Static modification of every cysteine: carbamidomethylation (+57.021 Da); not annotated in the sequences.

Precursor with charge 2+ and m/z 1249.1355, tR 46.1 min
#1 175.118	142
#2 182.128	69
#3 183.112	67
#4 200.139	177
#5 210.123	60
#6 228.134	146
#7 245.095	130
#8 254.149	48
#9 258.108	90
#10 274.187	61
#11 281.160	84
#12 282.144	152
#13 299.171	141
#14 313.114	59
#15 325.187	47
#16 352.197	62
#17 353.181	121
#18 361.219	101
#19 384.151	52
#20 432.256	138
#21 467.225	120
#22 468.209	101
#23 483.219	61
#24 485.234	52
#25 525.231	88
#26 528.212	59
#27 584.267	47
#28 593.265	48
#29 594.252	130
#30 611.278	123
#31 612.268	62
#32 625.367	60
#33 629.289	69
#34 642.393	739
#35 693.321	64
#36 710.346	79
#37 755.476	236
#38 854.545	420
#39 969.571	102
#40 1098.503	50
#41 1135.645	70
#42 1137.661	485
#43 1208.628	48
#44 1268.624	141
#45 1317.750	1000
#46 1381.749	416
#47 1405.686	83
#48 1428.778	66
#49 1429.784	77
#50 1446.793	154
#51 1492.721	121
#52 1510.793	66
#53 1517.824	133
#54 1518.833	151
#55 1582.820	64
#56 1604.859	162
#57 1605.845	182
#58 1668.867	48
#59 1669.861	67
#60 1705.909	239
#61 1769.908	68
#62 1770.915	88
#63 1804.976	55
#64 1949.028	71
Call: QVAADGSVTSAEPM[Oxidation]PADVLPIASVR
Posterior probability: 0.99
Mods: oxidation on M14
Monoisotopic mass: 2496.2530 Da
Error: +1.4 ppm
Intensity explained: 82%
Cleavages seen: 17 of 24
Measured neutral mass: 2496.256 Da
Stretches of unproven order: Q1-V2, A4-D5, G6-S7, S10-A11, P13-M14, P15-A16, P20-I21
Fragment matches: y1+ = 175.118; a2+ = 200.139; b2-H2O+ = 210.123; b2+ = 228.134; internal-PM[Oxidation] = 245.095; internal-AAD = 258.108; y2+ = 274.187; b3-H2O+ = 281.160; b3-NH3+ = 282.144; b3+ = 299.171; b4-H2O+ = 352.197; b4-NH3+ = 353.181; y3+ = 361.219; y4+ = 432.256; b5-H2O+ = 467.225; b5-NH3+ = 468.209; b5+ = 485.234; b6-NH3+ = 525.231; internal-PM[Oxidation]PAD = 528.212; b7-H2O+ = 611.278; y6-NH3+ = 625.367; b7+ = 629.289; y6+ = 642.393; b8-H2O+ = 710.346; y7+ = 755.476; y8+ = 854.545; y9+ = 969.571; b12-H2O+ = 1098.503; y11+ = 1137.661; y13-CH4SO+ = 1317.750; y13+ = 1381.749; y14-CH4SO+ = 1446.793; y14+ = 1510.793; y15-CH4SO+ = 1517.824; y15-CH4SO+ 13C = 1518.833; y16-CH4SO+ = 1604.859; y16+ = 1668.867; y16+ 13C = 1669.861; y17-CH4SO+ = 1705.909; y17+ = 1769.908; y17+ 13C = 1770.915; y18-CH4SO+ = 1804.976; y20-CH4SO+ = 1949.028

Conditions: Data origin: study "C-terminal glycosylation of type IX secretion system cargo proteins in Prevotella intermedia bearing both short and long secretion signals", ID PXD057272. Organism(s): Prevotella intermedia ATCC 25611 = DSM 20706. Recorded for this sample: strain: ATCC 25611; medium: brain-heart infusion and tryptic soy broth with hemin, vitamin K and cysteine; time: 24 h growth. Proteolysis: trypsin. Run on Orbitrap Fusion Lumos.